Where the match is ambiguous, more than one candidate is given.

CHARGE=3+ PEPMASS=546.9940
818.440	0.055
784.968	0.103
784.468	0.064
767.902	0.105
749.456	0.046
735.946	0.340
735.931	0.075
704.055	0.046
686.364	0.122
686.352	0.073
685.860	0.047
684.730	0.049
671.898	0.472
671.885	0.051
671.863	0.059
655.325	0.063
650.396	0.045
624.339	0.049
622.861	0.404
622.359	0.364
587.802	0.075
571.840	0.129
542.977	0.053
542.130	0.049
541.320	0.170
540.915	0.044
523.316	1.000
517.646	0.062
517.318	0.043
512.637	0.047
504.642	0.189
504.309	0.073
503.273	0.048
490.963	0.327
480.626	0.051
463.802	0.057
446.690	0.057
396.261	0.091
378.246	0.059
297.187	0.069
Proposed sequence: APKVTSELLRQLRQ (confidence 90%)
PTMs: none
Error: +1.5 ppm
Share of listed intensity explained: 69%
Bonds covered: 6 of 13
Protein's organism: Mus musculus
Order taken from the database: S6-E7, L8-Q14
Matched peaks:
818.440	0.055 <n/a>
784.968	0.103 <y13++ isotope>
784.468	0.064 <y13++>
767.902	0.105 <n/a>
749.456	0.046 <n/a>
735.946	0.340 <y12++>
735.931	0.075 <n/a>
704.055	0.046 <n/a>
686.364	0.122 <n/a>
686.352	0.073 <n/a>
685.860	0.047 <n/a>
684.730	0.049 <n/a>
671.898	0.472 <y11++>
671.885	0.051 <n/a>
671.863	0.059 <n/a>
655.325	0.063 <n/a>
650.396	0.045 <n/a>
624.339	0.049 <n/a>
622.861	0.404 <y10++ isotope>
622.359	0.364 <y10++>
587.802	0.075 <n/a>
571.840	0.129 <y9++>
542.977	0.053 <n/a>
542.130	0.049 <n/a>
541.320	0.170 <precursor-NH3+++>
540.915	0.044 <n/a>
523.316	1.000 <y13+++>
517.646	0.062 <n/a>
517.318	0.043 <n/a>
512.637	0.047 <n/a>
504.642	0.189 <n/a>
504.309	0.073 <n/a>
503.273	0.048 <n/a>
490.963	0.327 <y12+++>
480.626	0.051 <n/a>
463.802	0.057 <y7++>
446.690	0.057 <n/a>
396.261	0.091 <b4>
378.246	0.059 <b4-H2O>
297.187	0.069 <b3>

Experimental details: Sample source (organism): Mus musculus. Sample preparation did not include digestion with a protease. Note that the instrument was timsTOF HT.